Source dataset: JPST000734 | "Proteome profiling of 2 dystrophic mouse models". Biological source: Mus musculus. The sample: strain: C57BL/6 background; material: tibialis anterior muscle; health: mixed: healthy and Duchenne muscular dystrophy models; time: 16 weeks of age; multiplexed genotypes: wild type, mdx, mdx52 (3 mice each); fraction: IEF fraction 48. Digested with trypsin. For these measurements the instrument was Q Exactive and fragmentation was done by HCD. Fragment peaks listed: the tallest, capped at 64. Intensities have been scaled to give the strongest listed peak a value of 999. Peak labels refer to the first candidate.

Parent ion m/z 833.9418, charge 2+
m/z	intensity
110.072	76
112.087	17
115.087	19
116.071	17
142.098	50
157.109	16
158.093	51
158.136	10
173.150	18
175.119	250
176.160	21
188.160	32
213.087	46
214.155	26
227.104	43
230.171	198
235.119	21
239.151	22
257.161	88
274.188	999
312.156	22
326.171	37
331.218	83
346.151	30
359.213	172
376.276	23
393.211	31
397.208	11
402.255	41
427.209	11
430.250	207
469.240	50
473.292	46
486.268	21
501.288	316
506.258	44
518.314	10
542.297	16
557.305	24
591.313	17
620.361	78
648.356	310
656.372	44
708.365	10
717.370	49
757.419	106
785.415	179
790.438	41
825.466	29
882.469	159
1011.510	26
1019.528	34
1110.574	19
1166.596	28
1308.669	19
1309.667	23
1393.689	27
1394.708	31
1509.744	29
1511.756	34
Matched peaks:
y1 +R 175.119
y2 +V 274.188
y4 +PD 486.268
y5 +A 557.305
y6 +V 656.372
y7^2+ +E 393.211
y9 +HP 1019.528
y10 +F 1166.596
y12 +AA 1308.669
b1 +[+229.1629]-E 359.213
b2 +A 430.250
b3 +A 501.288
b4 +F 648.356
b5 +H 785.415
b6 +P 882.469
b7 +E 1011.510
b7^2+ 506.258
b8 +V 1110.574
b9^2+ +A 591.313
b11 +PD 1393.689
y1-H2O 157.109
y1-NH3 158.093
y2-NH3 257.161
y4-NH3 469.240
a1 331.218
a2 402.255
a3 473.292
a4 620.361
a5 757.419
int. PD 213.087
int. PE 227.104
int. HP 235.119
int. PDV 312.156
int. PEV 326.171
int. PEVA 397.208
int. AAFH 427.209
H immonium 110.072
R-NH3 immonium 112.087
cleaved tag 230.171
y12 isotope 1309.667
Matches:
#1 [+229.1629]-EAAFHPEVAPDVR - 0.99
Molecular formula: C72[13C]4H116N19[15N]O22
Calculated mass: 1665.8678 Da
Precursor mass error: +0.8 ppm
Cleavages seen: 11 of 12
Organism: Mus musculus
Neutral mass: 1665.869 Da
Order not shown by the fragments: P10-D11